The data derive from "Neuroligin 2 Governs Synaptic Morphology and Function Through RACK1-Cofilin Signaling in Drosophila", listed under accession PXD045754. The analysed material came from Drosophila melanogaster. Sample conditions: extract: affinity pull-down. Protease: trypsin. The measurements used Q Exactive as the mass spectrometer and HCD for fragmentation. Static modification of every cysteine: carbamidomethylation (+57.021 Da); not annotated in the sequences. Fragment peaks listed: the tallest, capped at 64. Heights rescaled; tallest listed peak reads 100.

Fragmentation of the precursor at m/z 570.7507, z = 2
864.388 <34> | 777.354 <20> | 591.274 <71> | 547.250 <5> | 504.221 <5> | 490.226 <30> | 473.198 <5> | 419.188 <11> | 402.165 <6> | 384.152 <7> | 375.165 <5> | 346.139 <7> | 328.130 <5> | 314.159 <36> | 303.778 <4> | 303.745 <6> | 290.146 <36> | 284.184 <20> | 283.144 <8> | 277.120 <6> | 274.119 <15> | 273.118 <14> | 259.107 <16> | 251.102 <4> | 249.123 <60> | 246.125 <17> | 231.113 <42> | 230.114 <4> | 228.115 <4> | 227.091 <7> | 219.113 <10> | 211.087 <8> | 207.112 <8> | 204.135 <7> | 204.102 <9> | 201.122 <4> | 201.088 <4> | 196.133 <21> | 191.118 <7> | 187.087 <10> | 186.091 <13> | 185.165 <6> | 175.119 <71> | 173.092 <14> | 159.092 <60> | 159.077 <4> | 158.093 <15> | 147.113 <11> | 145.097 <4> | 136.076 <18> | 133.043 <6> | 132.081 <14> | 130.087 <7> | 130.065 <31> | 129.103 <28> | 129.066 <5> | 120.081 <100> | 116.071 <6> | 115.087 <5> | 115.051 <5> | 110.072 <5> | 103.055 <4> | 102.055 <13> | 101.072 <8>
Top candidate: EFSWTAEDR
Confidence in the match: 0.99
Alternative assignments: none in contention
Modified residues: none
Chemical formula: C50H69N13O18
Mass error: -1.3 ppm
Backbone bonds with an ion: 7 of 8
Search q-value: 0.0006
Protein: Larval serum protein 1 gamma chain (Lsp1gamma, P11997)
Protein positions: 627-635
Neutral mass: 1139.487 Da
Peak identities:
102.055  a1
120.081  F immonium
145.097  internal TA-28
158.093  y1-17
159.092  W immonium
173.092  internal TA
175.119  y1
201.088  internal AE
246.125  internal SW-28
249.123  a2
259.107  b2-18
273.118  y2-17
274.119  internal SW
277.120  b2
290.146  y2
346.139  b3-18
375.165  internal SWT
402.165  y3-17
419.188  y3
473.198  y4-17
490.226  y4
591.274  y5
777.354  y6
864.388  y7